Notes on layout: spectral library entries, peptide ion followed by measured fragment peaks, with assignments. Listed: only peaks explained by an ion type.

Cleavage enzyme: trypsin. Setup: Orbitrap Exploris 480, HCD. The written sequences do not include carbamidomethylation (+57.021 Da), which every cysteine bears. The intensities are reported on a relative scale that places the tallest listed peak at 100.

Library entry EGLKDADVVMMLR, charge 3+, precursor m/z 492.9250
102.06, 5 "a1"; 104.05, 19 "imm. M"; 143.12, 4 "int. GL-CO"; 159.08, 5 "a2";
171.11, 5 "int. GL"; 175.12, 18 "y1"; 203.12, 7 "int. VM-CO"; 231.12, 4 "int. VM";
245.13, 5 "int. ML"; 271.18, 6 "y2-NH3"; 288.20, 9 "y2"; 419.24, 38 "y3";
430.19, 4 "int. KDAD"; 525.26, 6 "y9(2+)"; 550.28, 100 "y4"; 596.30, 6 "b6-H2O";
649.35, 34 "y5"; 711.33, 21 "b7-H2O"; 729.34, 25 "b7"; 810.40, 19 "b8-H2O";
828.41, 24 "b8"; 927.47, 5 "b9"
Match confidence: high

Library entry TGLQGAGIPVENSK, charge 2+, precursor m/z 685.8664
101.07, 19 "imm. Q"; 129.10, 24 "y1-H2O"; 130.09, 5 "y1-NH3"; 147.11, 11 "y1";
159.08, 12 "b2"; 186.09, 5 "int. QG"; 201.12, 5 "int. VE-CO"; 229.12, 4 "int. VE";
242.15, 10 "int. LQ"; 272.16, 16 "b3"; 299.17, 5 "int. GLQ"; 348.19, 8 "y3";
382.21, 10 "b4-H2O"; 400.22, 12 "b4"; 440.21, 6 "b5-NH3"; 477.23, 12 "y4";
528.28, 4 "b6"; 541.28, 12 "y11-H2O(2+)"; 567.29, 6 "b7-H2O"; 568.28, 4 "b7-NH3";
585.30, 4 "b7"; 655.34, 5 "y6-H2O"; 656.33, 6 "y6-NH3"; 670.39, 4 "a8";
673.35, 100 "y6"; 676.86, 4 "precursor-H2O(2+)"; 680.37, 6 "b8-H2O"; 698.38, 6 "b8";
786.44, 8 "y7"; 843.45, 35 "y8"; 971.51, 67 "y10"; 1082.55, 14 "y11-NH3";
1099.57, 7 "y11"
Match confidence: high